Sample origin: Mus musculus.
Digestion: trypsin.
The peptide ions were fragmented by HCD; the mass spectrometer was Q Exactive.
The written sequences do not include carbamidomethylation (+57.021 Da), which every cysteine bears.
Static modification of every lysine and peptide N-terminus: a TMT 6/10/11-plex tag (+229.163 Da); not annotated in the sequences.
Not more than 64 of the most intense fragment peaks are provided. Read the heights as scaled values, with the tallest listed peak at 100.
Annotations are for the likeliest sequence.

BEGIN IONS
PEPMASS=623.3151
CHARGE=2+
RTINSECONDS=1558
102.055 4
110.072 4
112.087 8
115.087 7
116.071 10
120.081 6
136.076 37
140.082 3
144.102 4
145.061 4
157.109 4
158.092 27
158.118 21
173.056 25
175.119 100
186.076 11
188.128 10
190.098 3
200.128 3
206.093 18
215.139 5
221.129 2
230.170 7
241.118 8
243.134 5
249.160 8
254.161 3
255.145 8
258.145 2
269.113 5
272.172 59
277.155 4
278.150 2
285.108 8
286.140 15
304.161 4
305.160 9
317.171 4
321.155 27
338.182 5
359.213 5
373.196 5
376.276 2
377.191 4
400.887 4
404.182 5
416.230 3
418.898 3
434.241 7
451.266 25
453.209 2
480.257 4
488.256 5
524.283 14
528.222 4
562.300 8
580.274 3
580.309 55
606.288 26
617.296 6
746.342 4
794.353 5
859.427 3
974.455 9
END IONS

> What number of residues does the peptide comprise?
8 residues in total.

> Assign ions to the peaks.
mz,ion
102.055,immonium E
112.087,immonium R-NH3
157.109,y1-H2O+
158.092,y1-NH3+
175.119,y1+
230.170,whole tag
254.161,y2-H2O+
255.145,y2-NH3+
272.172,y2+
359.213,b1+
488.256,b2+
617.296,b3+
746.342,b4+
859.427,b5+
974.455,b6+

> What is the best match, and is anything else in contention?
1. EEEELDPR | confident

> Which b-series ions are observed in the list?
b1, b2, b3, b4, b5 and b6.

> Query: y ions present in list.
y1 and y2.